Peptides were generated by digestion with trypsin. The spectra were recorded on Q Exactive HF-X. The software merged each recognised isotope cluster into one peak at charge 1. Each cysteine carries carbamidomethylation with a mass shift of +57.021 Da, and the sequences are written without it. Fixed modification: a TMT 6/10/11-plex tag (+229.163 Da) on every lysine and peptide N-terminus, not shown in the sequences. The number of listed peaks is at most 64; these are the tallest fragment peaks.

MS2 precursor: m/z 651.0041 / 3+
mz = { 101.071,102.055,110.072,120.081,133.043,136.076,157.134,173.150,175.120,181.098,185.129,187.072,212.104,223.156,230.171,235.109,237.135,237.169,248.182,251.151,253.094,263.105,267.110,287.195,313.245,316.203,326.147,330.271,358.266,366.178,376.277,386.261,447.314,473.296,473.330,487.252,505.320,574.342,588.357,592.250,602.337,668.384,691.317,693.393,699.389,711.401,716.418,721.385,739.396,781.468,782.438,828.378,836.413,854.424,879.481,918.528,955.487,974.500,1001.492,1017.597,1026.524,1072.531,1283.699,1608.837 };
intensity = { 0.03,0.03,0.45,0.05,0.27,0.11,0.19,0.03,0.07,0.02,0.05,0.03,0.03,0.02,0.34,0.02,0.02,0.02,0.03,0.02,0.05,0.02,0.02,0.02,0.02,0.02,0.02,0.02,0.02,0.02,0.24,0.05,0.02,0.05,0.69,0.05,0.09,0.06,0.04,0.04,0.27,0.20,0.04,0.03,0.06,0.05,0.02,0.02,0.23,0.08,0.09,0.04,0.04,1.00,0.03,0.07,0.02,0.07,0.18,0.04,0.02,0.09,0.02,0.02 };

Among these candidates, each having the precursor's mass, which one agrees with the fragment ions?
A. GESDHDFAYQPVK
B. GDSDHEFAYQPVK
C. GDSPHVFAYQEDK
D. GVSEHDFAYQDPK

D. Tally of matched b and y ions: 2 for A, 2 for B, 2 for C and 14 for D.

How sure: near certain
Ion assignments: [(101.071, "immonium Q"), (102.055, "immonium E"), (110.072, "immonium H"), (120.081, "immonium F"), (136.076, "immonium Y"), (230.171, "intact tag"), (235.109, "internal-AY"), (237.169, "y2^2"), (253.094, "internal-HD"), (263.105, "internal-DF"), (267.110, "internal-EH"), (287.195, "b1"), (358.266, "a2"), (376.277, "y1"), (386.261, "b2"), (473.296, "b3"), (473.330, "y2"), (574.342, "a4"), (588.357, "y3"), (602.337, "b4"), (699.389, "y4-NH3"), (711.401, "a5"), (716.418, "y4"), (721.385, "b5-H2O"), (739.396, "b5"), (836.413, "b6-H2O"), (854.424, "b6"), (879.481, "y5"), (1001.492, "b7"), (1072.531, "b8")]